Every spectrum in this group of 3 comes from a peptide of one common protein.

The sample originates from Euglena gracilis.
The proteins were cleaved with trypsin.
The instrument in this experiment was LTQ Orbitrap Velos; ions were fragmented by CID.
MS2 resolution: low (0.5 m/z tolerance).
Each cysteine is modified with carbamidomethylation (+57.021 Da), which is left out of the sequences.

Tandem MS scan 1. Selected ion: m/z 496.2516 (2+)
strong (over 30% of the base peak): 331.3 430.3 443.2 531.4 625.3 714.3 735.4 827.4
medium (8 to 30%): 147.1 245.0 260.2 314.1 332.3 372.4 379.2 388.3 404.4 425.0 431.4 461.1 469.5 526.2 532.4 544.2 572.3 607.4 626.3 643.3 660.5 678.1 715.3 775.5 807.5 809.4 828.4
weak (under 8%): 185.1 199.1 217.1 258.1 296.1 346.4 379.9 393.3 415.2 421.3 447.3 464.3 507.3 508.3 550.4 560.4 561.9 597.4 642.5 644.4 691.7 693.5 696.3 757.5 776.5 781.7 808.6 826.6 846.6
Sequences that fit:
* ESDETVAIK: high
Peak labels: 147.1 = y_1; 260.2 = y_2; 331.3 = y_3; 430.3 = y_4; 531.4 = y_5; 660.5 = y_6; 775.5 = y_7; 388.3 = y_7 2+; 217.1 = b_2; 461.1 = b_4; 642.5 = y_6-H2O; 199.1 = b_2-H2O; 314.1 = b_3-H2O; 443.2 = b_4-H2O; 544.2 = b_5-H2O; 643.3 = b_6-H2O; 714.3 = b_7-H2O; 827.4 = b_8-H2O; 431.4 = y_4 iso1; 532.4 = y_5 iso1; 644.4 = b_6-H2O iso1; 715.3 = b_7-H2O iso1; 776.5 = y_7 iso1; 828.4 = b_8-H2O iso1

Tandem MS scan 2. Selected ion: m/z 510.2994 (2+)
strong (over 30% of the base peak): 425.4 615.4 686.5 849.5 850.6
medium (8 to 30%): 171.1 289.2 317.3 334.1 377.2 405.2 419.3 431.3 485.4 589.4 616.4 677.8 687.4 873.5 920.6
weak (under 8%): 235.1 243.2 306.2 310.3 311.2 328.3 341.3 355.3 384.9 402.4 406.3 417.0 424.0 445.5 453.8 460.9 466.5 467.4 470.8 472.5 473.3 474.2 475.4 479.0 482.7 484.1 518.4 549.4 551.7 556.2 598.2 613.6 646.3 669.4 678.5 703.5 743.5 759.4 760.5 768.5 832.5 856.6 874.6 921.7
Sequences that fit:
* VAYALANGLK: high
Peak labels: 317.3 = y_3; 431.3 = y_4; 615.4 = y_6; 686.5 = y_7; 849.5 = y_8; 425.4 = y_8 2+; 920.6 = y_9; 171.1 = b_2; 334.1 = b_3; 405.2 = b_4; 518.4 = b_5; 589.4 = b_6; 703.5 = b_7; 760.5 = b_8; 873.5 = b_9; 243.2 = y_2-NH3; 485.4 = y_5-NH3; 669.4 = y_7-NH3; 832.5 = y_8-NH3; 743.5 = b_8-NH3; 856.6 = b_9-NH3; 306.2 = a_3; 377.2 = a_4; 406.3 = b_4 iso1; 616.4 = y_6 iso1; 687.4 = y_7 iso1; 850.6 = y_8 iso1; 874.6 = b_9 iso1; 921.7 = y_9 iso1

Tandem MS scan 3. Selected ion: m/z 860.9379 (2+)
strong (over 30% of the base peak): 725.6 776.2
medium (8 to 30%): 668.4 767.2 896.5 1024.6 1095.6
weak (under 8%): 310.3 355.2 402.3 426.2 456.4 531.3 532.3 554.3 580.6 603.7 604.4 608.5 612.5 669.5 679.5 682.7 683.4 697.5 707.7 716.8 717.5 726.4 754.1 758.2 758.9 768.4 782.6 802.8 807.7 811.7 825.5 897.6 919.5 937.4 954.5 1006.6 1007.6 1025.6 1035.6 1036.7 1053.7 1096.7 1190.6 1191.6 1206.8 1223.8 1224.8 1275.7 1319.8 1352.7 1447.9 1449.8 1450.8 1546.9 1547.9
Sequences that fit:
* VATPEQAQEVHEQVR: high
Peak labels: 402.3 = y_3; 531.3 = y_4; 668.4 = y_5; 896.5 = y_7; 1024.6 = y_8; 1095.6 = y_9; 1223.8 = y_10; 612.5 = y_10 2+; 1449.8 = y_12; 725.6 = y_12 2+; 776.2 = y_13 2+; 811.7 = y_14 2+; 825.5 = b_8; 954.5 = b_9; 1053.7 = b_10; 1190.6 = b_11; 1319.8 = b_12; 1035.6 = b_10-H2O; 767.2 = y_13-H2O 2+ or y_6; 532.3 = y_4 iso1; 897.6 = y_7 iso1; 1036.7 = b_10-H2O iso1; 1096.7 = y_9 iso1; 1191.6 = b_11 iso1; 1224.8 = y_10 iso1; 1450.8 = y_12 iso1

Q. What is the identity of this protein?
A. Triosephosphate isomerase (Q6VEG6).

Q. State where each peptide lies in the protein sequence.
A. ESDETVAIK (107-115), VAYALANGLK (116-125), VATPEQAQEVHEQVR (180-194).

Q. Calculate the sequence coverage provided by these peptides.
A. A total of 34 of 255 residues (13%).